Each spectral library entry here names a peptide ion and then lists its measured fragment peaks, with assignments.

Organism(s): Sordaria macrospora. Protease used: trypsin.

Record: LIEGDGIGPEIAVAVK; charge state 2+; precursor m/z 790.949
130.086[3] y1-NH3
147.113[7] y1
199.180[58] a2
227.175[28] b2
243.133[4] internal IE
246.182[3] y2
284.088[5] internal EGD-H2O
284.197[3] internal IAV
302.098[4] internal EGD
317.218[11] y3
341.108[7]
343.161[3] internal GDGI
356.218[4] b3
359.121[4] internal EGDG
411.225[3] internal PEIA
416.286[7] y4
426.196[10]
444.209[9]
454.192[9]
468.246[4]
472.203[8]
487.324[12] y5
539.302[5]
540.267[4]
557.298[5]
567.299[9]
581.328[4] internal PEIAVA
585.290[7] b6
600.404[5] y6
638.352[10]
670.376[5]
737.417[8]
826.501[24] y8
883.523[100] y9
996.613[8] y10
1053.630[23] y11
1168.663[8] y12
1225.677[24] y13
1336.715[8] y14-H2O
1354.721[29] y14
Posterior probability: 0.99